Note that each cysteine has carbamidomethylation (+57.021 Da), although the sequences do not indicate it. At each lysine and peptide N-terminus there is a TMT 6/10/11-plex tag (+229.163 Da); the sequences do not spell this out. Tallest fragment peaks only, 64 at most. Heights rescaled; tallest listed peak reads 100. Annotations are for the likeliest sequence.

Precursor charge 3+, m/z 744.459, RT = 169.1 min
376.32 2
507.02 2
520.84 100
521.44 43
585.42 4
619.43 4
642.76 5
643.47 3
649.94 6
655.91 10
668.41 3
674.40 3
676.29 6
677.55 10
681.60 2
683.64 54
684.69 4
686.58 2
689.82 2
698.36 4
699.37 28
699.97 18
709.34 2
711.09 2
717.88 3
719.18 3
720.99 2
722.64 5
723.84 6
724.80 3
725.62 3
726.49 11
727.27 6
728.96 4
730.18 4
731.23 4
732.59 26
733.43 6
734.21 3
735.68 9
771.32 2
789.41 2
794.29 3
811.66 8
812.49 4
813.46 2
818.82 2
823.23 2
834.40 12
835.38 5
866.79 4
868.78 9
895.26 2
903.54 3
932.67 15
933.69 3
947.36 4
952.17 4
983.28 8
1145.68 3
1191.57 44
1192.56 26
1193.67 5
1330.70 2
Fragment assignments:
* 834.40 = y7
* 947.36 = y8
* 1191.57 = y10
* 952.17 = y15(2+)
* 683.64 = b5
* 520.84 = b6(2+)
* 699.37 = b9(2+)
* 868.78 = b12(2+)
* 932.67 = b13(2+)
* 983.28 = b14(2+)
* 684.69 = b5 isotope
* 835.38 = y7 isotope
* 1192.56 = y10 isotope
Proposed sequence: VGIALKPFLPQLQTTF (confident)
PTMs: only the fixed ones | Formula: C102[13C]8H177N21[15N]2O25 | Calculated monoisotopic mass: 2230.3495 Da | Cleavages seen: 8 of 15 | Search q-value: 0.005 | Species: Homo sapiens | Precursor neutral mass: 2230.355 Da | Stretches of unproven order: G2-L5, P7-F8, P10-L12, T15-F16

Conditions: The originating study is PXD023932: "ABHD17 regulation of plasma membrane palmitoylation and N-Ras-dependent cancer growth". Source species: Homo sapiens. Recorded for this sample: strain: OCI-AML3; material: cells. Protein digestion was performed with trypsin. Fragmentation technique: CID. Low-resolution MS/MS; allow 0.5 m/z on fragment masses.